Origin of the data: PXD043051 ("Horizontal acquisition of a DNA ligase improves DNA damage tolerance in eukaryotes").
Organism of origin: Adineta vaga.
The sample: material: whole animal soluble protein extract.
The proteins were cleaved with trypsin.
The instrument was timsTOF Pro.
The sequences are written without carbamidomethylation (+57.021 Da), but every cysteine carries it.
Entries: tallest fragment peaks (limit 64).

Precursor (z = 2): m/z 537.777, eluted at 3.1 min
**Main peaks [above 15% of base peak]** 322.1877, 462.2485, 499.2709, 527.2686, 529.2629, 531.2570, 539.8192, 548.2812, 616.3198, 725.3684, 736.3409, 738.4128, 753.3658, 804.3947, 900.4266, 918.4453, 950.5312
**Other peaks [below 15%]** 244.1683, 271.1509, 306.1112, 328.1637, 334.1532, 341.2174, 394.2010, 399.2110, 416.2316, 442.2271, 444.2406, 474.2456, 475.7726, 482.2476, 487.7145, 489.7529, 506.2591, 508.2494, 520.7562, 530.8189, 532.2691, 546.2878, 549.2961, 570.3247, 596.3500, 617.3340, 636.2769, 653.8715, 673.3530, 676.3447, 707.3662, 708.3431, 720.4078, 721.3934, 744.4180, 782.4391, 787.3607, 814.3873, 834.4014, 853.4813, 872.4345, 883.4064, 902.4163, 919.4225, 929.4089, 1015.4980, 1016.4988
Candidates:
1. RNQQPEFR, secure
PTMs: none | Chemical formula: C45H71N17O14 | Matched intensity: 56% | Cleavages seen: 6 of 7 | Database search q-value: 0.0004
Fragment matches: 753.37: b6; 529.26: parent-17(2+); 527.27: b4; 918.45: y7; 548.28: y4; 322.19: y2; 725.37: a6; 736.34: b6-17; 499.27: a4; 531.26: y4-17; 900.43: b7; 804.39: y6; 872.43: a7; 399.21: b3; 883.41: b7-17; 676.34: y5; 271.15: b2